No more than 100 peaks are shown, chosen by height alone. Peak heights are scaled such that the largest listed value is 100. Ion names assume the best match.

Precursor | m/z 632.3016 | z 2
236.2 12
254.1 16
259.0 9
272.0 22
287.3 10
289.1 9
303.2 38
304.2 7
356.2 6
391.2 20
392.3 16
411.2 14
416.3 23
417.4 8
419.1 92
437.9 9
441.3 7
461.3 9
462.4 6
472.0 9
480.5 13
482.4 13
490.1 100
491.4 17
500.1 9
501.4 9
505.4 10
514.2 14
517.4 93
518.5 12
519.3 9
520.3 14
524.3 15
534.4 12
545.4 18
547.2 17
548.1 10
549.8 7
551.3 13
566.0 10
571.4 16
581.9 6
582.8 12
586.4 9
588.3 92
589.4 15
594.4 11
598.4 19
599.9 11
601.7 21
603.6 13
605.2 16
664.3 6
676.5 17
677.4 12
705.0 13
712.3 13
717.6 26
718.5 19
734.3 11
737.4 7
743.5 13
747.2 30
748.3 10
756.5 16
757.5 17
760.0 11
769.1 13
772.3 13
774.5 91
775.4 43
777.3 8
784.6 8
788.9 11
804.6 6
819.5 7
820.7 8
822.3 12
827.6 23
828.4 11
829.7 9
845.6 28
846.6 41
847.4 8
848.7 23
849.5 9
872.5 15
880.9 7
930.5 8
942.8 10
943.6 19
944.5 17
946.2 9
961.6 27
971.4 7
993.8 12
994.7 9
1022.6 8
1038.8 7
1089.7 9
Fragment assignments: 303.2 = y2 +QR; 416.3 = y3 +L; 517.4 = y4 +T; 588.3 = y5 +A; 717.6 = y6 +E; 774.5 = y7 +G; 845.6 = y8 +A; 272.0 = b2 +[Formyl]-EN; 419.1 = b3 +F; 490.1 = b4 +A; 547.2 = b5 +G; 961.6 = b9; 254.1 = b2-H2O; 391.2 = a3; 1089.7 = b10 or y10-NH3; 417.4 = y3 isotope; 518.5 = y4 isotope; 589.4 = y5 isotope; 775.4 = y7 isotope
Top hit: [Formyl]-ENFAGEATLQR
Confidence: very likely
Formula: C53H82N16O20; Calculated mass: 1262.5891 Da; Intensity explained: 44%; Cleavages seen: 8 of 10; Precursor neutral mass: 1262.589 Da; Residues whose order the peaks leave open: E1-N2, Q10-R11

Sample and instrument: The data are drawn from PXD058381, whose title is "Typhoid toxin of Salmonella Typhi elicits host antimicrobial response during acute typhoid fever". The sample is from Homo sapiens. Sample details: material: blood plasma, immunodepleted of 14 abundant proteins. Peptides were produced with trypsin as the protease. Spectra were recorded on LTQ Orbitrap Elite using CID fragmentation. Fragment tolerance: 0.5 m/z.